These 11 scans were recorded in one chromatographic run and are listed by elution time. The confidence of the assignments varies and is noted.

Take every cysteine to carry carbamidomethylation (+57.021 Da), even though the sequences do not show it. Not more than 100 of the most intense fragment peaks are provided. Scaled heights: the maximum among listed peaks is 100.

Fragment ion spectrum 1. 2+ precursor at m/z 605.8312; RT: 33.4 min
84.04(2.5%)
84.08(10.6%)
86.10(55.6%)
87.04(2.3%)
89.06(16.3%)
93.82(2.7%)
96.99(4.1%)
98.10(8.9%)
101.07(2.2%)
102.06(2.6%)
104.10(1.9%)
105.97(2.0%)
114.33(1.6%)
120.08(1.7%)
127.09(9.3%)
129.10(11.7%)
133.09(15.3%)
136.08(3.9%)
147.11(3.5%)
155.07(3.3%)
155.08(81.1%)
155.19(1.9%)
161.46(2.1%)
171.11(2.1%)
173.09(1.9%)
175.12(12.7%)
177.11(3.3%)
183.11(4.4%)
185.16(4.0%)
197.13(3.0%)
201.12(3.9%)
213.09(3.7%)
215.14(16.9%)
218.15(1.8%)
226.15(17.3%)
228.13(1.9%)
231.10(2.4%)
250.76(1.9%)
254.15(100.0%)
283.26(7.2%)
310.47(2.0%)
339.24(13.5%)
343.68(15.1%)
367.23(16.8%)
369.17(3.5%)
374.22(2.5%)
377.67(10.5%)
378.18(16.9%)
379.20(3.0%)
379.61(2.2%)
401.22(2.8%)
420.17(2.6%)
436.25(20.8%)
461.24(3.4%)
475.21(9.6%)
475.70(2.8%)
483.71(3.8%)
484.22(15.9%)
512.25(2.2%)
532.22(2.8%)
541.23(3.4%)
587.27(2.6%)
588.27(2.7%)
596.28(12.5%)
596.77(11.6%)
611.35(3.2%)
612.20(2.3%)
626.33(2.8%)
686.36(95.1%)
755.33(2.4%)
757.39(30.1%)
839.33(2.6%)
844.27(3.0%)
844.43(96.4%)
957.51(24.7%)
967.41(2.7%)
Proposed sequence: (+26.02)-AGVISAPQSQAR (90%)
Order taken from the database: A1-G2, P7-Q8, Q10-A11
Labelled peaks: y1 175.12; y3 374.22; y4 461.24; y6 686.36; y6++ 343.68; y7 757.39; y7++ 379.20; y8 844.43; y9 957.51; b2 155.08; b3 254.15; b4 367.23; b5-H2O 436.25; a2 127.09; a3 226.15; a4 339.24; IS-H2O internal 183.11; IS internal 201.12; PQSQA internal 512.25; Imm-Q-NH3 84.04; Imm-L/I 86.10; Imm-Q 101.07

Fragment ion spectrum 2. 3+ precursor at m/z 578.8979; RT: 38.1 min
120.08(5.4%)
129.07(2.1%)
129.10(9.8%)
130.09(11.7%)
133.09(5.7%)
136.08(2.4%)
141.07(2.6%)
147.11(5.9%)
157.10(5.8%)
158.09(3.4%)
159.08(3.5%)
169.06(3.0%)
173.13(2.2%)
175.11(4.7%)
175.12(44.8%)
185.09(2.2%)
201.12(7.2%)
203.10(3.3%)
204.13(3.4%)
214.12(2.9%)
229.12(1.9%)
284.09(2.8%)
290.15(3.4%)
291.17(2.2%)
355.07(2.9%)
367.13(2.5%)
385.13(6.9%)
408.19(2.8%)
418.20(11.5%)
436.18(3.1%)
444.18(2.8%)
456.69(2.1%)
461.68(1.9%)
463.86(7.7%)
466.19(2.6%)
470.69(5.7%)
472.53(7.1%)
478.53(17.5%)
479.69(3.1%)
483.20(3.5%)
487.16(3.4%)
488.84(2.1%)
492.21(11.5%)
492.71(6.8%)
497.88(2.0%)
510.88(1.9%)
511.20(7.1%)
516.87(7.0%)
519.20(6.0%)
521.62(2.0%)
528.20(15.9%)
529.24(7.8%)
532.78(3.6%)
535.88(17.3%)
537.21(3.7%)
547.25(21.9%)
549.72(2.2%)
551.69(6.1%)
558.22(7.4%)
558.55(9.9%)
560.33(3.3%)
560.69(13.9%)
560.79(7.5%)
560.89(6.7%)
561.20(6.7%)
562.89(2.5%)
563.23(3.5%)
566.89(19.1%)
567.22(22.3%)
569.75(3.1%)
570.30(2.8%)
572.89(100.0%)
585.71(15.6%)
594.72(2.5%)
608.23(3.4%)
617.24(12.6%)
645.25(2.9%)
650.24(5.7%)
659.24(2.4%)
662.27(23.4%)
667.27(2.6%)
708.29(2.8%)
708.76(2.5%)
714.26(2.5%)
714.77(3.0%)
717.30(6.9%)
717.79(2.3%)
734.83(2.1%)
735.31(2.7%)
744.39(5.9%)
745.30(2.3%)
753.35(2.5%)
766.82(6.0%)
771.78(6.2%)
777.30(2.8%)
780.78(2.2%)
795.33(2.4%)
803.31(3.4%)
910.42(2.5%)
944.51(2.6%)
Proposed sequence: EGDTVIFASDDEQDR plus a calcium ion in place of two protons (+37.947 Da), site not determined (90%)
Labelled peaks: y1 175.12; y2 290.15; y3 418.20; y4 547.25; y5 662.27; y8++ 487.16; y9++ 560.69; y10++ 617.24; y12++ 717.30; y12+++ 478.53; y13+++ 516.87; y14++ 803.31; y14+++ 535.88; y1-NH3 158.09; y4-H2O 529.24; y5-NH3 645.25; y9-H2O++ 551.69; y10-H2O++ 608.23; y12-H2O++ 708.29; b2-H2O 169.06; b3-H2O 284.09; b4-H2O 385.13; a2 159.08; p-H2O+++ 572.89; TV-CO internal 173.13; TV internal 201.12; Imm-F 120.08

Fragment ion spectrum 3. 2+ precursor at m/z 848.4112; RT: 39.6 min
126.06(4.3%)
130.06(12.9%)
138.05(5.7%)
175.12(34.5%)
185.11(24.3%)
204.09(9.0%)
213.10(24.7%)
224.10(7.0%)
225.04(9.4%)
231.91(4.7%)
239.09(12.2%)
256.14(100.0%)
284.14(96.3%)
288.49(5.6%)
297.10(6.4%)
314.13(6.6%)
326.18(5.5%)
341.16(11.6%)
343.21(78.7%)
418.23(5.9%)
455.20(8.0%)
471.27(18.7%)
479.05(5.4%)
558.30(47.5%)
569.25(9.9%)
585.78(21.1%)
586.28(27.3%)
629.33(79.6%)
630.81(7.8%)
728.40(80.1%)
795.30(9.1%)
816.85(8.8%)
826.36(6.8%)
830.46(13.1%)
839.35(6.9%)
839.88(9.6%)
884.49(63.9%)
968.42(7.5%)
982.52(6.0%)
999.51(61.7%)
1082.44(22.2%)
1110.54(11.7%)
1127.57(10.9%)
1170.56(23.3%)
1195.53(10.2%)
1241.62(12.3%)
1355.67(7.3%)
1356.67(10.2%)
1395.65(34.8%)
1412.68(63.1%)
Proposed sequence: (+26.02)-AWGNNQDGVVASQPAR (65%) or none of these (35%)
Labelled peaks: y1 175.12; y3 343.21; y5 558.30; y6 629.33; y7 728.40; y9 884.49; y10 999.51; y11 1127.57; y12 1241.62; y13 1355.67; y14 1412.68; b2 284.14; b3 341.16; b4 455.20; b5 569.25; b9 968.42; y3-NH3 326.18; y14-NH3 1395.65; b7-NH3 795.30; a2 256.14; y13 iso1 1356.67

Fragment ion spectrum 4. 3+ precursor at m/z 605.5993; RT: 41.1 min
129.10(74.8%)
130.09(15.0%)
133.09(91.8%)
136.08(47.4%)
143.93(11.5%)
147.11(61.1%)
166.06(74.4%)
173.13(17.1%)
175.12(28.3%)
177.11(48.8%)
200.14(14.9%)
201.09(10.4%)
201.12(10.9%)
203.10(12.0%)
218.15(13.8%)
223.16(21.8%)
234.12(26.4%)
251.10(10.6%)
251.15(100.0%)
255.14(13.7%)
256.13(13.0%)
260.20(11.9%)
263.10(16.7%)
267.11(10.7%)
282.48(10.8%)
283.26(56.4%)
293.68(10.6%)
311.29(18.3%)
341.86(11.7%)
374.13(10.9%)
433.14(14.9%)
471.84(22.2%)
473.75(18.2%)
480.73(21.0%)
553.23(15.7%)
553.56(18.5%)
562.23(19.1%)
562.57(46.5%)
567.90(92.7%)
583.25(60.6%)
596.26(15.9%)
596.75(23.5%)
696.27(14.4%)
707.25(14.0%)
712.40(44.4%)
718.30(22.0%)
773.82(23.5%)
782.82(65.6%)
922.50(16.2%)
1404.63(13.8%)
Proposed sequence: IHEGCEEPATHNALAK + a calcium ion in place of two protons (+37.947 Da) (site open) (40%) or none of these (60%)
Labelled peaks: y1 147.11; y2 218.15; y9 922.50; y13++ 718.30; y14++ 782.82; y15+++ 567.90; b2 251.15; b12++ 707.25; y1-H2O 129.10; y1-NH3 130.09; y2-H2O 200.14; y2-NH3 201.12; y14-H2O++ 773.82; a2 223.16

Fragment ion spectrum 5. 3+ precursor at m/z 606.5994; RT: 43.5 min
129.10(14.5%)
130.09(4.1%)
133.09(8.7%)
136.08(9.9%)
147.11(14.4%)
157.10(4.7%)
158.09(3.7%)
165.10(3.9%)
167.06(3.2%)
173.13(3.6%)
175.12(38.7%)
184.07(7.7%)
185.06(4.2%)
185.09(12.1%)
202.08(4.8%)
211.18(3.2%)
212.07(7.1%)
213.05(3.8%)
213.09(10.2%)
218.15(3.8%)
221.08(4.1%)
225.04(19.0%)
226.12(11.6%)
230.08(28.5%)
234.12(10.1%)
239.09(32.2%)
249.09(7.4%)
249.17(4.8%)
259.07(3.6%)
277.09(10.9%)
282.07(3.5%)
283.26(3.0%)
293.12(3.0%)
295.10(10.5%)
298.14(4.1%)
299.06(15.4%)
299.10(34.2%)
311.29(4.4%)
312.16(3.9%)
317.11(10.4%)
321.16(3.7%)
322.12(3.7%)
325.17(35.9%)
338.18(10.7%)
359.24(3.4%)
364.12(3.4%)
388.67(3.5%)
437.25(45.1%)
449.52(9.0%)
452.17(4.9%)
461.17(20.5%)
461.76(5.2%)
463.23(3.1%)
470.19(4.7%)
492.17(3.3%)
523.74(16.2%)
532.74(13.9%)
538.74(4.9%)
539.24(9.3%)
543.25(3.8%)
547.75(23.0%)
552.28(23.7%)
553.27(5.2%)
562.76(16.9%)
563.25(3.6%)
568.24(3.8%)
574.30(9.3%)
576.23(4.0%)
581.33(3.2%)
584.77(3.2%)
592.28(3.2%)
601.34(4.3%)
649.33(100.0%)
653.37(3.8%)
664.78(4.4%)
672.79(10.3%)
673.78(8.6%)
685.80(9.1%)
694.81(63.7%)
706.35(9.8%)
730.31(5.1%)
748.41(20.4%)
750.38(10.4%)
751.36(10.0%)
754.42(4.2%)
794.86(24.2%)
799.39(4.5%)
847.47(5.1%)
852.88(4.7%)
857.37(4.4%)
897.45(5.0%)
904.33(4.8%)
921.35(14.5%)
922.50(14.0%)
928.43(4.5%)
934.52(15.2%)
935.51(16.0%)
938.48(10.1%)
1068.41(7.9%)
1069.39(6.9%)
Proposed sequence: NDSIPQEDFTPDVYR and a sodium ion in place of a proton (+21.982 Da), position not fixed by the fragments (90%)
Labelled peaks: y1 175.12; y2 338.18; y3 437.25; y4 552.28; y5 649.33; y5++ 325.17; y6 750.38; y7 897.45; y11++ 694.81; y13++ 794.86; b2 230.08; b3 317.11; b8 921.35; b9 1068.41; y1-NH3 158.09; y2-NH3 321.16; y11-H2O++ 685.80; b2-H2O 212.07; b2-NH3 213.05; b3-H2O 299.10; b8-NH3 904.33; a2 202.08; PD-CO internal 185.09; PD internal 213.09; PQ internal 226.12; PDV internal 312.16; PQE(+21.98)D internal 492.17; Imm-Y 136.08

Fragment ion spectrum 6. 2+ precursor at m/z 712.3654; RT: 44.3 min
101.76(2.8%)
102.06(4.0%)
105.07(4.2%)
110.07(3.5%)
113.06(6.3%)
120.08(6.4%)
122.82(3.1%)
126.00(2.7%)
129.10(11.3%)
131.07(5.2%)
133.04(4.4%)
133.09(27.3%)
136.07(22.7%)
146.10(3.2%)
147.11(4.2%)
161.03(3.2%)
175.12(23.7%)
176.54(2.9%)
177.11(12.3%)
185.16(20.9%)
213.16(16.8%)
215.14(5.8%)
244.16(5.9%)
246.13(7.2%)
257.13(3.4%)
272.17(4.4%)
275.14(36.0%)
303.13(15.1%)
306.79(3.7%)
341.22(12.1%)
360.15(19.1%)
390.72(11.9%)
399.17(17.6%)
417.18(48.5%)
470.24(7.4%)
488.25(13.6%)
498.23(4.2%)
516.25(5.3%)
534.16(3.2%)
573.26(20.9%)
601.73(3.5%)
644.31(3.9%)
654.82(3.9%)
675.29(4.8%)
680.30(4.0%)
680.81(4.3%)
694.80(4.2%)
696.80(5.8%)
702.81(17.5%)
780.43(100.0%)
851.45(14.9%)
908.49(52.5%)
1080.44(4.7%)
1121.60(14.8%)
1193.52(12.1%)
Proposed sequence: (+26.02)-EFGGVGAPPSPGVAR (90%)
Order taken from the database: E1-F2, P8-A14
Labelled peaks: y1 175.12; y8 780.43; y8++ 390.72; y10 908.49; y13 1121.60; b2 303.13; b3 360.15; b4 417.18; b5 516.25; b6 573.26; b7 644.31; b4-H2O 399.17; b5-H2O 498.23; a2 275.14; a5 488.25; Imm-E 102.06; Imm-F 120.08

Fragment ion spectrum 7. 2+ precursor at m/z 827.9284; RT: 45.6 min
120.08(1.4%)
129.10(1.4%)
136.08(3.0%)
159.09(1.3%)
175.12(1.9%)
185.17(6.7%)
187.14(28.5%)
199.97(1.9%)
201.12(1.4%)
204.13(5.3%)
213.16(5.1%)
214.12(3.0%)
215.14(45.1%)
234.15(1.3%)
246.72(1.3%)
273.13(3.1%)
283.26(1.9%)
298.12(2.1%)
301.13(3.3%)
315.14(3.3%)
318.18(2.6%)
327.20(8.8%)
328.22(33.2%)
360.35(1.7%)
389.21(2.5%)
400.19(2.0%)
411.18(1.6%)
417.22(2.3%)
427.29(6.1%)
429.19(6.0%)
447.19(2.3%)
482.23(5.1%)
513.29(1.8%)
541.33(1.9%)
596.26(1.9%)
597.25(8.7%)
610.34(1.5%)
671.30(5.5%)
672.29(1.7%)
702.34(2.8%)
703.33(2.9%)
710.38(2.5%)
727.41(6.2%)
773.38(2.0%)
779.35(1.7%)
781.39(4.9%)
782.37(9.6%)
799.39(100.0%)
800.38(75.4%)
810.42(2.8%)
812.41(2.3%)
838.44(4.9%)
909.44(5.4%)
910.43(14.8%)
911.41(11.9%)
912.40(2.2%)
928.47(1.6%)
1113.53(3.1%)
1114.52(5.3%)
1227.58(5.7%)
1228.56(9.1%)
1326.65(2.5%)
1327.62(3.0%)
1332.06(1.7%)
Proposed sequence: TIIVNWQPPSEANGK as its M+1 isotope (75%) or TIIVNWQ(+0.98)PPSEANGK (15%)
Labelled peaks, assuming the first: y2 204.13; y3 318.18; y4 389.21; y7 702.34; y8 799.39; y8++ 400.19; y10 1113.53; y11 1227.58; y12 1326.65; b2 215.14; b3 328.22; b4 427.29; b5 541.33; b6 727.41; y1-H2O 129.10; y8-H2O 781.39; y8-NH3 782.37; y9-H2O 909.44; y9-NH3 910.43; b6-NH3 710.38; b7-NH3 838.44; a2 187.14; IV-CO internal 185.17; IV internal 213.16; VN internal 214.12; NW-CO internal 273.13; NW internal 301.13; WQ internal 315.14; IVN internal 327.20; PPSE internal 411.18; NWQ internal 429.19; PPSEA internal 482.23; PPSEAN internal 596.26; Imm-W 159.09

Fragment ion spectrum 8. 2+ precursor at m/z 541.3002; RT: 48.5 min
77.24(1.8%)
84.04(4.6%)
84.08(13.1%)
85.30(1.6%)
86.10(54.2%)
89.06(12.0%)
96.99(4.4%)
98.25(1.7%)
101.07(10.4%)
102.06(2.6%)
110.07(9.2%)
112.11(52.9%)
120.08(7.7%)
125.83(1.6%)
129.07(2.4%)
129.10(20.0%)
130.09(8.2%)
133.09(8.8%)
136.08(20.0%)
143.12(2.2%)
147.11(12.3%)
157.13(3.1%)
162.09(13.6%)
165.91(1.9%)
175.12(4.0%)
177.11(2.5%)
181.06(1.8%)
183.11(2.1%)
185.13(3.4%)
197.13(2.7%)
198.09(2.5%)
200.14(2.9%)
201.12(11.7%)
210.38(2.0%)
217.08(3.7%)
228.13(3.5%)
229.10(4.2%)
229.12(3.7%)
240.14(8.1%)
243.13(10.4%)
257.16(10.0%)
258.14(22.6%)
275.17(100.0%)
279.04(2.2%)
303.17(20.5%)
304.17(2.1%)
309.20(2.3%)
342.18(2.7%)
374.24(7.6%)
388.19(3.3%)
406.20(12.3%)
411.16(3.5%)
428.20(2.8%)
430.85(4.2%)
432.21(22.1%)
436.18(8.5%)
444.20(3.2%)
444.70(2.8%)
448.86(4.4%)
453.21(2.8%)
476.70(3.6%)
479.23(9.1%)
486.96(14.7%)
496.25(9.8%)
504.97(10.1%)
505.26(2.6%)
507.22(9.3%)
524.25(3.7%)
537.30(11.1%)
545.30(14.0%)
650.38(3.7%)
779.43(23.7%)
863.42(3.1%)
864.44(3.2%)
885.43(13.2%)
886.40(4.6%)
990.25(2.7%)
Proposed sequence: (+26.02)-YIEIYVQK (90%)
Order taken from the database: Y1-I2
Labelled peaks: y1 147.11; y2 275.17; y3 374.24; y4 537.30; y5 650.38; y6 779.43; b2 303.17; b3 432.21; b4 545.30; y1-H2O 129.10; y1-NH3 130.09; y2-H2O 257.16; y2-NH3 258.14; a1 162.09; VQ-CO internal 200.14; VQ internal 228.13; IE internal 243.13; EIY-H2O internal 388.19; EIY internal 406.20; EIYV internal 505.26; Imm-E-H2O 84.04; Imm-K-NH3 84.08; Imm-L/I 86.10; Imm-Q 101.07; Imm-E 102.06; Imm-Y 136.08

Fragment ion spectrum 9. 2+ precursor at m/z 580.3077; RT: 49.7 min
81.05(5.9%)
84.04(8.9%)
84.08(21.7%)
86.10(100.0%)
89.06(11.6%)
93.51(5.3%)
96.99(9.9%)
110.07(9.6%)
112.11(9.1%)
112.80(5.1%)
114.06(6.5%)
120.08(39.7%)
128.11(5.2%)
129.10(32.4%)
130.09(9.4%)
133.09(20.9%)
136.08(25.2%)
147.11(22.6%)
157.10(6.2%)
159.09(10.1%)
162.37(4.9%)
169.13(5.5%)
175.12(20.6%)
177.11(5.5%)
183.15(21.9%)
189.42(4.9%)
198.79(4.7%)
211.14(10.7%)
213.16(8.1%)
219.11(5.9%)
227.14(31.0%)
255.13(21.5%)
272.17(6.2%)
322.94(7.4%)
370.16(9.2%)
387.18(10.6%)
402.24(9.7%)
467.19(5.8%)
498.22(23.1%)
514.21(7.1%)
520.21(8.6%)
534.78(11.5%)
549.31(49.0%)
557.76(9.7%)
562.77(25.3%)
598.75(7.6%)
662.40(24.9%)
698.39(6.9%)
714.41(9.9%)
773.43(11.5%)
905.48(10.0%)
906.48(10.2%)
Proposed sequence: (+26.02)-LDDQIFLNR (90%)
Order taken from the database: L1-D2, L7-N8
Labelled peaks: y1 175.12; y3 402.24; y4 549.31; y5 662.40; y7 905.48; b2 255.13; b3 370.16; b4 498.22; y6-NH3 773.43; a1 112.11; a2 227.14; Imm-Q-NH3 84.04; Imm-L/I 86.10; Imm-F 120.08; y7 iso1 906.48

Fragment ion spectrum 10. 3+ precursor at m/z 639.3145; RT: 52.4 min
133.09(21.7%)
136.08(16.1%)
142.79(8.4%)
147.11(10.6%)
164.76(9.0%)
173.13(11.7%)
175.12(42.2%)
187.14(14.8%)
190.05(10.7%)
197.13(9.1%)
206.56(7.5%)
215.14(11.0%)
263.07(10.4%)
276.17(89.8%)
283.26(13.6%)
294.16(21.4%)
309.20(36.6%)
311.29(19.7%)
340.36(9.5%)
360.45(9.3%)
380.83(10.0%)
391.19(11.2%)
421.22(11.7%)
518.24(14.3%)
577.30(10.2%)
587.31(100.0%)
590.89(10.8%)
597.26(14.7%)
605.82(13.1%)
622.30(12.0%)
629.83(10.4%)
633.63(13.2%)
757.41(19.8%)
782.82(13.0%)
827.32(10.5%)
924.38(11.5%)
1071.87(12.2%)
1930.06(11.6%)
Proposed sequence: VGTYVEVDM(+15.99)FGLPVDTR as its M+2 isotope (90%)
Order taken from the database: V1-F10, G11-L12, P13-V14
Labelled peaks: y1 175.12; y2 276.17; y3 391.19; y5 587.31; y5++ 294.16; y7 757.41; PV internal 197.13; DM(+15.99) internal 263.07; Imm-Y 136.08

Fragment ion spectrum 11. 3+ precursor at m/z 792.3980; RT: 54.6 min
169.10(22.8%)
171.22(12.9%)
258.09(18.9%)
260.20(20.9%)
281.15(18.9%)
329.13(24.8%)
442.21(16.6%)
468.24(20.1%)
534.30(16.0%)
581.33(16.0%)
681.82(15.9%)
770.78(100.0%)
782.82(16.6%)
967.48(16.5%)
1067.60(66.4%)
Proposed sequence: APCLTTM(+15.99)DTN(+0.98)GKPLYILTYGK as its M+1 isotope (55%) or APCLTTM(+15.99)DTNGKPLYILTYGK as its M+2 isotope (35%)
Labelled peaks, assuming the first: y4 468.24; y5 581.33; y9 1067.60; y9++ 534.30; b2 169.10; b3 329.13; b4 442.21; PC internal 258.09

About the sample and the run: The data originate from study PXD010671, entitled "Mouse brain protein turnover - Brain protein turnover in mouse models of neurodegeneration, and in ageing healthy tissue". The origin of the sample is Mus musculus. Sample conditions: medium: heavy lysine (13C6-lysine) diet. Protein digestion was performed with trypsin. The instrument was Q Exactive, and the fragmentation method was HCD.